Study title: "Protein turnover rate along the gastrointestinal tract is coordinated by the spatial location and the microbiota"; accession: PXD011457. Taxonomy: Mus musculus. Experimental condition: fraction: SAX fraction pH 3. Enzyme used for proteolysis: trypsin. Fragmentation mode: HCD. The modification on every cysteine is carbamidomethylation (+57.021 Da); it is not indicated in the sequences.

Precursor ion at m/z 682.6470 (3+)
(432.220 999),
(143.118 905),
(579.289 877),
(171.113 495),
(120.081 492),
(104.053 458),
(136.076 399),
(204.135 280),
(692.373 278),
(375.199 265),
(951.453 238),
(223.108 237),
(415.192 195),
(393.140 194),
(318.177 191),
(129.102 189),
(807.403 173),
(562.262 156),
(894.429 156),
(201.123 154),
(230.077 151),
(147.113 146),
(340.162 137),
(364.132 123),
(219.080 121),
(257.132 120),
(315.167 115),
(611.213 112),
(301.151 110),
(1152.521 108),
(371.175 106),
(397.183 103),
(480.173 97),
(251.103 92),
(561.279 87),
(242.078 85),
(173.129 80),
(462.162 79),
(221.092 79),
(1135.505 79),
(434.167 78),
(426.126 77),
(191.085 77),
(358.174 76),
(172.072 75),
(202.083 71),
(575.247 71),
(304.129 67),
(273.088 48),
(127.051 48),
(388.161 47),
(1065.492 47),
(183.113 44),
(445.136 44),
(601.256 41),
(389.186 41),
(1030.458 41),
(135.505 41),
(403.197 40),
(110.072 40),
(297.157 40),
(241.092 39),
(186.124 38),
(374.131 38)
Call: AVMSYGGDLSNGSDLFGGNGK - firm
Mods: none
Chemical formula: C86H132N24O32S
Monoisotopic mass: 2044.9160 Da
Precursor error: +1.5 ppm
Explained intensity: 83%
Bond coverage: 13 of 20
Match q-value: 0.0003
Source protein: Keratin, type I cytoskeletal 20 (Krt20, Q9D312)
Position in protein: 58-78
Fragment matches:
(432.220 999) "y5",
(143.118 905) "a2",
(579.289 877) "y6",
(171.113 495) "b2",
(120.081 492) "immonium F",
(104.053 458) "immonium M",
(136.076 399) "immonium Y",
(204.135 280) "y2",
(692.373 278) "y7",
(375.199 265) "y4",
(951.453 238) "y10",
(223.108 237) "int. SY-28",
(415.192 195) "y5-17",
(393.140 194) "int. YGGD",
(318.177 191) "y3",
(129.102 189) "y1-18",
(807.403 173) "y8",
(562.262 156) "y6-17",
(894.429 156) "y9",
(201.123 154) "int. LS",
(230.077 151) "int. GGD",
(147.113 146) "y1",
(340.162 137) "?",
(364.132 123) "?",
(219.080 121) "int. MS",
(257.132 120) "?",
(315.167 115) "int. LSN",
(611.213 112) "?",
(301.151 110) "y3-17",
(1152.521 108) "?",
(371.175 106) "b4-18",
(397.183 103) "?",
(480.173 97) "?",
(251.103 92) "int. SY",
(561.279 87) "?",
(242.078 85) "?",
(173.129 80) "int. LS-28",
(462.162 79) "?",
(221.092 79) "int. YG",
(1135.505 79) "y12-17",
(434.167 78) "?",
(426.126 77) "?",
(191.085 77) "int. MS-28",
(358.174 76) "y4-17",
(172.072 75) "int. NG",
(202.083 71) "int. SN",
(575.247 71) "?",
(304.129 67) "?",
(273.088 48) "?",
(127.051 48) "?",
(388.161 47) "?",
(1065.492 47) "y11",
(183.113 44) "int. LS-18",
(445.136 44) "?",
(601.256 41) "?",
(389.186 41) "b4",
(1030.458 41) "?",
(135.505 41) "?",
(403.197 40) "?",
(110.072 40) "?",
(297.157 40) "int. LSN-18",
(241.092 39) "?",
(186.124 38) "y2-18",
(374.131 38) "int. NGSD"